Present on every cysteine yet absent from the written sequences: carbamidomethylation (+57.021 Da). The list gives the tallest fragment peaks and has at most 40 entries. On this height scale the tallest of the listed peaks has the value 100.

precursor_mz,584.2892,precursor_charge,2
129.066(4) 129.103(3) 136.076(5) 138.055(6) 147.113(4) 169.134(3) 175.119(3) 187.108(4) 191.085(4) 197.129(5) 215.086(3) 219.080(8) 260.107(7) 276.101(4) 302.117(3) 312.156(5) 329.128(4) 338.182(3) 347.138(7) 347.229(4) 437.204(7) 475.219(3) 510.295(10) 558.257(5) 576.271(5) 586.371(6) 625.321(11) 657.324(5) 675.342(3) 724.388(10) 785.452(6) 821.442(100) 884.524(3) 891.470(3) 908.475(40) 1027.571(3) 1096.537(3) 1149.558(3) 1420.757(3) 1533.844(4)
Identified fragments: {"821.442": "y7", "908.475": "y8", "625.321": "y5", "724.388": "y6", "510.295": "y4", "219.080": "int. MS", "260.107": "b3", "347.138": "b4", "312.156": "int. PVD", "576.271": "int. PVDYT", "197.129": "int. PV", "136.076": "immonium Y", "329.128": "b4-H2O", "147.113": "y1", "276.101": "int. GMS", "347.229": "y3", "129.066": "b2", "191.085": "int. MS-CO", "129.103": "y1-H2O", "169.134": "int. PV-CO", "1096.537": "y10", "475.219": "int. PVDY"}
Proposed peptides:
1) AGMSPVDYTVK | 0.99
Modifications: none
Elemental formula: C51H82N12O17S
Precursor mass error: -0.3 ppm
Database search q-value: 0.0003
Measured neutral mass: 1166.564 Da

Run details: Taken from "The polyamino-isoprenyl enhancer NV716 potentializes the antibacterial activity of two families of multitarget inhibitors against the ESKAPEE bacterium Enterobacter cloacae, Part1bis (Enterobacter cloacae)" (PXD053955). Sample source (organism): Enterobacter cloacae. Experimental condition: strain: ATCC 23355; material: cell lysate; extract: streptavidin enrichment of click-labelled proteins. The protease here was trypsin. Data acquired on Q Exactive Plus. The peak lists were processed by MaxQuant, which moves fragments of known charge to their 1+ m/z.